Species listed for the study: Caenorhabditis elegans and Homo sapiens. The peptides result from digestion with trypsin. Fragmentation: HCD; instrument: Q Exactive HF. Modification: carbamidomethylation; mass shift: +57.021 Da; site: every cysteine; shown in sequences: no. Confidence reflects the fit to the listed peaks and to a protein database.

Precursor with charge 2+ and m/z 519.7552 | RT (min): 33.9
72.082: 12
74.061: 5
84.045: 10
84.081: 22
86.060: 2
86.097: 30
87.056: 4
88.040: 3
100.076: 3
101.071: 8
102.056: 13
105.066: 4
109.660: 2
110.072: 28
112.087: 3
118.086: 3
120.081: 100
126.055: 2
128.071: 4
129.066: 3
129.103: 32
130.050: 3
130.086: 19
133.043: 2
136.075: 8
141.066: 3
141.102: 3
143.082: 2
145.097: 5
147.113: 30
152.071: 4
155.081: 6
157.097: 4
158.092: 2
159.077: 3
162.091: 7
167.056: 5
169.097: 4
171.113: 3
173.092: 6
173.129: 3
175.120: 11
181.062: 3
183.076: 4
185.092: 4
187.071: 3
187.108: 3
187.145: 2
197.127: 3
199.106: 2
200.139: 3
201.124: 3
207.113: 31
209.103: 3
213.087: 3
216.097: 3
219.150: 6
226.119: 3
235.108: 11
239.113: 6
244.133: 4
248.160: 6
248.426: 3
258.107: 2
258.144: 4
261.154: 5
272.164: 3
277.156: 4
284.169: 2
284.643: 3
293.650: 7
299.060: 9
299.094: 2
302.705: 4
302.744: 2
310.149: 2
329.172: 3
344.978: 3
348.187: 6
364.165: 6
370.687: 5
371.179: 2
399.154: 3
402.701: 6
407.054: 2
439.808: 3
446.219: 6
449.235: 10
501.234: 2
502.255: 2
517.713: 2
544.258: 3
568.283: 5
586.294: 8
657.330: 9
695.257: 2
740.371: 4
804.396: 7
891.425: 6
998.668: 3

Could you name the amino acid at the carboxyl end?
Lysine [K].

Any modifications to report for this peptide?
Negative.

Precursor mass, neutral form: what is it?
1037.496 Da = 2 × (m/z − 1.00728).

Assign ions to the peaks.
147.113 -> y1 +K, 261.154 -> y2 +N, 348.187 -> y3 +S, 449.235 -> y4 +T, 586.294 -> y5 +H, 293.650 -> y5^2, 657.330 -> y6 +A, 329.172 -> y6^2, 804.396 -> y7 +F, 402.701 -> y7^2, 891.425 -> y8 +S, 446.219 -> y8^2, 235.108 -> b2 +FS, 129.103 -> y1-H2O, 130.086 -> y1-NH3, 568.283 -> y5-H2O, 284.643 -> y5-H2O^2, 364.165 -> b3-H2O, 207.113 -> a2, 209.103 -> internal AH, 239.113 -> internal HT, 310.149 -> internal AHT, 74.061 -> imm. T, 84.081 -> imm. K-NH3, 87.056 -> imm. N, 110.072 -> imm. H, 120.081 -> imm. F

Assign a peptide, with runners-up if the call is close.
FSFAHTSNK (prob. 99%)